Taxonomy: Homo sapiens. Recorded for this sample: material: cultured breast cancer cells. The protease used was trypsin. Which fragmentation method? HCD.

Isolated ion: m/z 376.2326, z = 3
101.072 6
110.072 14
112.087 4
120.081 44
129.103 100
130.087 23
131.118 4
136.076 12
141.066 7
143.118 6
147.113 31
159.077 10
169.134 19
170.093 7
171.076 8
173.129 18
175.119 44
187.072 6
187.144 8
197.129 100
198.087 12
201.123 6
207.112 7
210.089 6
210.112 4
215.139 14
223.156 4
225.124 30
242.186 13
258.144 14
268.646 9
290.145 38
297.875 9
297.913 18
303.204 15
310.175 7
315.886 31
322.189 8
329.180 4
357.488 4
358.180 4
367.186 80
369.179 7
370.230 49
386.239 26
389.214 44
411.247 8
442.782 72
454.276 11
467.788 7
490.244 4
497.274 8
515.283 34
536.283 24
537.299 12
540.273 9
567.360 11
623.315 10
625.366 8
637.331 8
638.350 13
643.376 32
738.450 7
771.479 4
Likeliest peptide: [Acetyl]-SLLKKPDGVK (confidence 0.99)
Chemical formula: C51H91N13O15; Order not shown by the fragments: S1-L2, P6-D7, G8-V9
Annotated peaks:
- 129.103: y1-18
- 442.782: y8(2+)
- 370.230: p-18(3+)
- 515.283: y5
- 643.376: y6
- 147.113: y1
- 225.124: b2-18
- 386.239: y7(2+)
- 130.087: y1-17
- 303.204: y3
- 258.144: y5(2+)
- 215.139: a2
- 497.274: y5-18
- 625.366: y6-18
- 322.189: y6(2+)
- 369.179: int(PDGV)
- 771.479: y7